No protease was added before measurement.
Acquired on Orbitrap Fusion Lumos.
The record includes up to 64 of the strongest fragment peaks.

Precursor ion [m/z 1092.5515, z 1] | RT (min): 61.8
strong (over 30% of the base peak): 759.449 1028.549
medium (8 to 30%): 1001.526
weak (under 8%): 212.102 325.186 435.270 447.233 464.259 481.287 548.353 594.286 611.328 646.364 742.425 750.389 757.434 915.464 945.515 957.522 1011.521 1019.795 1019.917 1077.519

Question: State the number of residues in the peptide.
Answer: 9 residues.

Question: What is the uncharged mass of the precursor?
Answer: (m/z − 1.00728) × 1 = 1091.544 Da.

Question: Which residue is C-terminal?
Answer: That is leucine or isoleucine (L/I).

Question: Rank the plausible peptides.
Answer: M(ox)ADPNIRFL
Match confidence: very strong, 98%
Alternatives: none

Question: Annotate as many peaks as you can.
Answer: y3 435.270 | y4 548.353 | y6 759.449 | y8 945.515 | y6-NH3 742.425 | b6-CH4SO 594.286 | b7-CH4SO 750.389 | parent-CH4SO 1028.549 | int(PN) 212.102 | int(PNI) 325.186 | int(PNIR) 481.287

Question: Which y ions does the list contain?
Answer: y3, y4, y6 and y8.

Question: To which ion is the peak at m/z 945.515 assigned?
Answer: m/z 945.515 is identified as y8, representing the last 8 residues (ADPNIRFL), charge 1+.